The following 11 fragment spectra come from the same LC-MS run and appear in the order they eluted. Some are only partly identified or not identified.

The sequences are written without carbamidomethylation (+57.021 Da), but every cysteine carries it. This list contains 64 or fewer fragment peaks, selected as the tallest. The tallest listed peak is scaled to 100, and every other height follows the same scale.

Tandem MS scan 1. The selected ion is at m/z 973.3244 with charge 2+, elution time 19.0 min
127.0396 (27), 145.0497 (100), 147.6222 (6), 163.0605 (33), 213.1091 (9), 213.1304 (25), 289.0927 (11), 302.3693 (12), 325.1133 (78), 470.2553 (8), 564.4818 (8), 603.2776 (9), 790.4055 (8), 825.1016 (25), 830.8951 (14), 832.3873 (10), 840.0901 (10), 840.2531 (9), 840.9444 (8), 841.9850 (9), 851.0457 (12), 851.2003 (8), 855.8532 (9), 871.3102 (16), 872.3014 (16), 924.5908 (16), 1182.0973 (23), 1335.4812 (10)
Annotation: no ion series assigned
Ranked matches: no reliable match

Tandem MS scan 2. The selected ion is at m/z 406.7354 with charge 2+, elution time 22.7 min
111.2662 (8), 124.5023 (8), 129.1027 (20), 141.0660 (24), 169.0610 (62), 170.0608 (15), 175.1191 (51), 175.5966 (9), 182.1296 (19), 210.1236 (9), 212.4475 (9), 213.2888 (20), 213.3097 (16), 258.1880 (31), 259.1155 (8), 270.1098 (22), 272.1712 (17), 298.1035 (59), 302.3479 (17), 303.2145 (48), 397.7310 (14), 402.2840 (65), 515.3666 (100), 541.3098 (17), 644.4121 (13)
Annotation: no ion series assigned
Ranked matches: not identified

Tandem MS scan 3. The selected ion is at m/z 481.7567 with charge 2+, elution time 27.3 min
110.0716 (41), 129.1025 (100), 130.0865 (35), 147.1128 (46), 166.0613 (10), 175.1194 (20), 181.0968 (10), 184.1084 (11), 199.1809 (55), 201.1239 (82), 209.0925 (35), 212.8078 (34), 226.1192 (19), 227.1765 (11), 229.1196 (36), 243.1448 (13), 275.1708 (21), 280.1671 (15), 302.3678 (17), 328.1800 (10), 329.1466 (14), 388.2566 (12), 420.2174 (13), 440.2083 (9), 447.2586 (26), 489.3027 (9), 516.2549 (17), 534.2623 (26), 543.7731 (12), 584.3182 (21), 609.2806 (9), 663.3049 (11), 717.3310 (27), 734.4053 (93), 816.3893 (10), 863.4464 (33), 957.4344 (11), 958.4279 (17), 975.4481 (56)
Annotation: 147.11 y1 +K; 447.26 y4 +SNV; 584.32 y5 +H; 328.18 y6++ +A; 209.09 b2 +[Gln->pyro-Glu]-QP; 516.25 b5 +VAH; 717.33 b7 +SN; 816.39 b8 +V; 129.10 y1-H2O; 130.09 y1-NH3; 181.10 a2; 280.17 a3; 110.07 imm(H)
Ranked matches:
1. [Gln->pyro-Glu]-QPVAHSNVK (high)
Probable co-eluting peptide: LLNKPTNENSSAR (3+), giving 175.12 y1; 227.18 b2; 420.22 y4; 534.26 y5; 663.30 y6; 975.45 y9

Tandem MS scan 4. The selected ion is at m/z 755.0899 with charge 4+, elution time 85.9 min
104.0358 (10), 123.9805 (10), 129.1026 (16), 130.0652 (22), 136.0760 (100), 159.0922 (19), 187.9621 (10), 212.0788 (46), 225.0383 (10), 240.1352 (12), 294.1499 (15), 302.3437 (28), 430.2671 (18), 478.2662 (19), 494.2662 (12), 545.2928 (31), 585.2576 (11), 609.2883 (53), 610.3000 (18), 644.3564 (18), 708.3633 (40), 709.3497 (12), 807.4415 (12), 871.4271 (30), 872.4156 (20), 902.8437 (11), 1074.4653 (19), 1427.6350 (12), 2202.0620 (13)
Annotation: 294.15 y2 +M[Oxidation]K; 494.27 y4 +SL; 609.29 y5 +D; 708.36 y6 +V; 871.43 y7 +Y; 129.10 y1-H2O; 430.27 y4-CH4SO; 545.29 y5-CH4SO; 240.14 b2-H2O; 585.26 b5-NH3; 136.08 imm(Y); 159.09 imm(W)
Ranked matches:
1. EKETNCDIM[Oxidation]THQLWSGAEYVDSLM[Oxidation]K (low)

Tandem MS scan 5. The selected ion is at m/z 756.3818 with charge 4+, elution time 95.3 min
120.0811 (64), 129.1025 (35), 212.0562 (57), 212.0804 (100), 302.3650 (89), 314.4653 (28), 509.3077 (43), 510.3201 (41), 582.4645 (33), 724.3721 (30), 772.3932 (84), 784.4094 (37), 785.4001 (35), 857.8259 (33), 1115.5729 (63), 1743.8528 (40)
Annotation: 1115.57 y10; 772.39 y14++; 509.31 b5; 784.41 b8 +GSM
Ranked matches:
1. LGPLQGSMPPELVCPPYAPGETKEDIAR (low)

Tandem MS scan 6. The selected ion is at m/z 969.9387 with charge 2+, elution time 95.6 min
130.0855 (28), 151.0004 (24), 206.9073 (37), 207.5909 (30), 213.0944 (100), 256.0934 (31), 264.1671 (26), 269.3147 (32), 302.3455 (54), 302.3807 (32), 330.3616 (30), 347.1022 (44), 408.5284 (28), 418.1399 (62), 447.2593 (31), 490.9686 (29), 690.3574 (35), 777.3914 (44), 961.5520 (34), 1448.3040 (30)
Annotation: no ion series assigned
Ranked matches: unidentified

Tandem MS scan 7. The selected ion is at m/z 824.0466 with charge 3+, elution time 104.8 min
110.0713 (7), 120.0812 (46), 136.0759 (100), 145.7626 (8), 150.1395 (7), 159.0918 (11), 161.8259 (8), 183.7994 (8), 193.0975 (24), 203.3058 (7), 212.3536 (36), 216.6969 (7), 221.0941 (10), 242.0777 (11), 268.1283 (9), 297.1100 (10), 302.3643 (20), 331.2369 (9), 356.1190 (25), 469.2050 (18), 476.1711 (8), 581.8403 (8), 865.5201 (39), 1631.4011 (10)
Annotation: no ion series assigned
Ranked matches: unknown

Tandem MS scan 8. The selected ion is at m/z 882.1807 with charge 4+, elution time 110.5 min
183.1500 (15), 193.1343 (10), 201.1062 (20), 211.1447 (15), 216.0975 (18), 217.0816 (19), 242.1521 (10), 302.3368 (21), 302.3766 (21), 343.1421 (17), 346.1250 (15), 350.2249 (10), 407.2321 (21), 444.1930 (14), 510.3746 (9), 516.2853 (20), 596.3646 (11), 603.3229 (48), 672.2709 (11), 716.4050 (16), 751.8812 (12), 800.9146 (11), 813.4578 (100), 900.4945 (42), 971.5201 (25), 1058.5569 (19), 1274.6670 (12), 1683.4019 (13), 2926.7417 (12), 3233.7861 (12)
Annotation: 516.29 y5; 603.32 y6 +S; 716.41 y7 +I; 813.46 y8 +P; 407.23 y8++; 900.49 y9 +S; 971.52 y10 +A; 1058.56 y11 +S; 800.91 y16++; 217.08 b2 +SE; 346.13 b3 +E; 183.15 int(PI-CO); 211.14 int(PI); 216.10 int(QS); 242.15 int(LQ); 343.14 int(PMN); 444.19 int(PMNT)
Ranked matches:
1. SEEFLSDMFGILQSQNVVPMNTSASPISGGNLR (high)

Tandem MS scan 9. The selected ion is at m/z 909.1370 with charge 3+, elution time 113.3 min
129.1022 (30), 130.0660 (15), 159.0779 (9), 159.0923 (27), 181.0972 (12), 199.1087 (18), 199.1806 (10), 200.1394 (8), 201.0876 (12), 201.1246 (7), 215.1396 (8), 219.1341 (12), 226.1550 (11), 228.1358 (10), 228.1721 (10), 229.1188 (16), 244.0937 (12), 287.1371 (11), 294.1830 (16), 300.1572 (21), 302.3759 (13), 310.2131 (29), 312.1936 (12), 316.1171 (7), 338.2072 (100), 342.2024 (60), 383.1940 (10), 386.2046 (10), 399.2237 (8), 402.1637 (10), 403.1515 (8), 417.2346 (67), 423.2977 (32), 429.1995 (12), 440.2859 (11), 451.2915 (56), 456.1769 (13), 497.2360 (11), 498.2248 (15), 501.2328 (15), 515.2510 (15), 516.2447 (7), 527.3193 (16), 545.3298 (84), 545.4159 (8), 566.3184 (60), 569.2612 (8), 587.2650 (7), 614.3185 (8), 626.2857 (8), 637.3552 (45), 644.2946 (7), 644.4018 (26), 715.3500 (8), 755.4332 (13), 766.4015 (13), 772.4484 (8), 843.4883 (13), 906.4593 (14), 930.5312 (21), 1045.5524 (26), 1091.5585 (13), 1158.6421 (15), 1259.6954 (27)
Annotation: no ion series assigned
Ranked matches: no confident match

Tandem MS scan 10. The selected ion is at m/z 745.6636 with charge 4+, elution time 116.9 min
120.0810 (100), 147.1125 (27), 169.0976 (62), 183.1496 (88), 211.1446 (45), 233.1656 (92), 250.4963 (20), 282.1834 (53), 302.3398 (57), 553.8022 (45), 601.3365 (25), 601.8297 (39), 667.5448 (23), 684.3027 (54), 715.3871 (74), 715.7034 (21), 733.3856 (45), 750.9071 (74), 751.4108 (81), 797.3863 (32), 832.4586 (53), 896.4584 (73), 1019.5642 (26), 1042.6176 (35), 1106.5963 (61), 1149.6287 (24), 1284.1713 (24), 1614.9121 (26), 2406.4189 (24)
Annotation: 147.11 y1 +K; 684.30 y5; 797.39 y6 +L; 896.46 y7 +V; 1106.60 y9 +PI; 553.80 y9++; 733.39 y6-CH4SO; 832.46 y7-CH4SO; 601.34 y10-H2O++; 601.83 y10-NH3++; 750.91 y13-H2O++; 751.41 y13-NH3++; 233.17 a2; 169.10 int(PA); 183.15 int(LP-CO); 211.14 int(LP); 282.18 int(LPA); 120.08 imm(F)
Ranked matches:
1. FLPALAEEVQIHLVEALPIVLNM[Oxidation]FEK (low)

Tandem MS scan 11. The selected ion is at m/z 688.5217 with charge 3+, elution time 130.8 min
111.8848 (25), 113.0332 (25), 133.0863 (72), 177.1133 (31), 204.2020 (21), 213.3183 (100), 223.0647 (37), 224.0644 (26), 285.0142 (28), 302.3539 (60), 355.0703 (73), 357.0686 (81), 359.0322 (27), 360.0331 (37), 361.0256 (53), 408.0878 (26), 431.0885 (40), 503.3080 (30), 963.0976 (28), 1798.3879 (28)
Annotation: no ion series assigned
Ranked matches: no confident match

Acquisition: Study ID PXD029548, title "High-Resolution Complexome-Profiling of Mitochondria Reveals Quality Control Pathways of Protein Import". The sample material stems from Saccharomyces cerevisiae. Conditions of this sample: material: isolated mitochondria; extract: digitonin-solubilised protein complexes, blue native gel slice; fraction: gel slice 113. The proteins had been digested by trypsin. Instrument of acquisition: Orbitrap Exploris 480.